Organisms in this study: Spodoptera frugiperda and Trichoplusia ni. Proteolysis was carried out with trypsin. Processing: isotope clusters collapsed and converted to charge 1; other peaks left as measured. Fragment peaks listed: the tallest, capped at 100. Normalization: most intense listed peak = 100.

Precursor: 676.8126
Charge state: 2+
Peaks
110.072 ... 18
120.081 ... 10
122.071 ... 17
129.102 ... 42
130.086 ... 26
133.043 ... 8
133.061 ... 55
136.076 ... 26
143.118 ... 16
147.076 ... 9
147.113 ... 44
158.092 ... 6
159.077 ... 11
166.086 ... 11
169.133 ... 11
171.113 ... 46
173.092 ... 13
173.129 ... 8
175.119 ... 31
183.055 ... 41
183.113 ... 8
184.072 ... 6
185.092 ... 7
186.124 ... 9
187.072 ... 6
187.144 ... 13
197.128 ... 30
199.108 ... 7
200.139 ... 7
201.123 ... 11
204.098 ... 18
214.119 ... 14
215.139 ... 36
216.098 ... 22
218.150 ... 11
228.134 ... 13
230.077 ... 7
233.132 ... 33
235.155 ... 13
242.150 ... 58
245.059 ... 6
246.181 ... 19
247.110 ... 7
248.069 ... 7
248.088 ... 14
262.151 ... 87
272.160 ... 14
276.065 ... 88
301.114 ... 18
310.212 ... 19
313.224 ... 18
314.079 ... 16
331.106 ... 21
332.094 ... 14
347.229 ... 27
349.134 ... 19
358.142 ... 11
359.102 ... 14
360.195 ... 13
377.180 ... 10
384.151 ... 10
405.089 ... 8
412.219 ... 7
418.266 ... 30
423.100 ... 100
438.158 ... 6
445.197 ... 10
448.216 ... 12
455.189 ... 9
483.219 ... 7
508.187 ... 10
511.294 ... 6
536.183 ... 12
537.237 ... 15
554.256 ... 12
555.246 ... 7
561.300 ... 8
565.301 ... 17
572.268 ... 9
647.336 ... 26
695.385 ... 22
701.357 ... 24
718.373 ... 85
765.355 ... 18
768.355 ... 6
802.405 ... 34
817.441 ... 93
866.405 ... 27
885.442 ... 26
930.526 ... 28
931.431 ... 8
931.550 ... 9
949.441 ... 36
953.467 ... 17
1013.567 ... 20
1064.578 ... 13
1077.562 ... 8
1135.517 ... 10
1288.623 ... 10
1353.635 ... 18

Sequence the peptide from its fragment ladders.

Precursor record: m/z 676.8126 | charge 2+ | neutral mass 1351.611 Da.

y series, reading in from the C-terminus, initial value water plus a proton (19.018):
y1 147.113: +128.095 = K
y2 246.181: +99.068 = V
y3 347.229: +101.048 = T
y4 418.266: +71.037 = A
y6 647.336: +229.070 = a gap that could be D + N
y7 718.373: +71.037 = A
y8 817.441: +99.068 = V
y9 930.526: +113.085 = L/I
y10 1077.562: +147.036 = M(+15.99)
Last y ion to whole peptide (MH+): 275.06 = a gap that could be C(+57.02) + D

b series (read from the N-terminus; start 1.007, a proton):
b2 276.065: +275.058 = a gap that could be C(+57.02) + D
b3 423.100: +147.035 = M(+15.99)
b4 536.183: +113.083 = L/I

Putting the steps together: {275.058}M[+15.9949]LVA{229.070}ATVK. This is not a full sequence. L stands for leucine or isoleucine, which have the same mass.

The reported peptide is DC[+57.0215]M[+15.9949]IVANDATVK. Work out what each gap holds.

DC[+57.0215] weighs 275.058, for the gap of 275.058.
ND weighs 229.070, for the gap of 229.070.
Total: 1351.611 Da calculated, 1351.611 Da from the precursor.

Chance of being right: 99%
Ion assignments: 423.100 = b3 | 817.441 = y8 | 276.065 = b2 | 718.373 = y7 | 147.113 = y1 | 129.102 = y1-18 | 418.266 = y4 | 930.526 = y9 | 347.229 = y3 | 130.086 = y1-17 | 647.336 = y6 | 1013.567 = y10-64 | 246.181 = y2 | 301.114 = internal AND | 359.102 = b3-64 | 272.160 = internal ATV | 360.195 = internal M[+15.9949]IV | 536.183 = b4 | 508.187 = a4 | 1077.562 = y10 | 133.043 = Imm-C(cam) | 405.089 = b3-18 | 248.069 = a2